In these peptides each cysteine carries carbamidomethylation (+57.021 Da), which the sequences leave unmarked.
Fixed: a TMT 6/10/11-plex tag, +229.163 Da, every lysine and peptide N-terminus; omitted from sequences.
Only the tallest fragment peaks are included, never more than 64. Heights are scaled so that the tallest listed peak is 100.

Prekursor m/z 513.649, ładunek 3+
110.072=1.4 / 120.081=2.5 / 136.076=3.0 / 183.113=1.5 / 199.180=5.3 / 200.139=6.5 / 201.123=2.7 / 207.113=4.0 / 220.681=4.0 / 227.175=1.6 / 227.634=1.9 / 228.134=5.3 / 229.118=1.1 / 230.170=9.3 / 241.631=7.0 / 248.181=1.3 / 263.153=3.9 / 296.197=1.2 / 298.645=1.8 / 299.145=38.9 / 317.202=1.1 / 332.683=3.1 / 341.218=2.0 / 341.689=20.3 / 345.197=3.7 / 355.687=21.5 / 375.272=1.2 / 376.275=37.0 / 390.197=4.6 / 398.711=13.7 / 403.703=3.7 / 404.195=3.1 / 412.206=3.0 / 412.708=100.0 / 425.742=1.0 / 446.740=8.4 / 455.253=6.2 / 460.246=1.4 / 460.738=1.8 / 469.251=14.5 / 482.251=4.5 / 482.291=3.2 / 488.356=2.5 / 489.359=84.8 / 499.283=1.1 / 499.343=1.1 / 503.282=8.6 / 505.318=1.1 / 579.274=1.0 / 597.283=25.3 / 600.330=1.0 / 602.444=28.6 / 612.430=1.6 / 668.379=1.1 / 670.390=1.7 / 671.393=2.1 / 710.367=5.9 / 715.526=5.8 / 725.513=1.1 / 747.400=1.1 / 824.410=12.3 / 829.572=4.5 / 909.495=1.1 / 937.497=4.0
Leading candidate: DHDINLILK - high, 99%
Chemical formula: C64[13C]8H121N15[15N]2O19
Backbone bonds with an ion: 8 of 8
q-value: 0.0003
Neutral mass: 1537.925 Da
Residues whose order the peaks leave open: none
Fragment assignments:
| m/z | ion |
|---|---|
| 412.708 | b5 2+ |
| 489.359 | y2 |
| 299.145 | b3 2+ |
| 376.275 | y1 |
| 602.444 | y3 |
| 597.283 | b3 |
| 355.687 | b4 2+ |
| 469.251 | b6 2+ |
| 824.410 | b5 |
| 230.170 | whole tag |
| 241.631 | b2 2+ |
| 200.139 | int. IN-CO |
| 710.367 | b4 |
| 715.526 | y4 |
| 228.134 | int. IN |
| 199.180 | int. LI-CO |
| 482.251 | b2 |
| 829.572 | y5 |
| 937.497 | b6 |
| 403.703 | b5-H2O 2+ |
| 345.197 | b1 |
| 404.195 | b5-NH3 2+ |
| 201.123 | int. DI-CO |
| 341.218 | int. INL |
| 460.738 | b6-NH3 2+ |
| 227.175 | int. LI |
| 110.072 | imm. H |
| 460.246 | b6-H2O 2+ |
| 909.495 | a6 |
| 317.202 | a1 |
| 229.118 | int. DI |
| 579.274 | b3-H2O |

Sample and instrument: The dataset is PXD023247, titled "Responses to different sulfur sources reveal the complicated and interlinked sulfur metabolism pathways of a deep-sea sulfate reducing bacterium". Origin (species): Oceanidesulfovibrio marinus. The sample: run type: fraction series; strain: CS1; material: cells. The digest was prepared with trypsin. Fragmentation was carried out by HCD, with Q Exactive Plus as the instrument.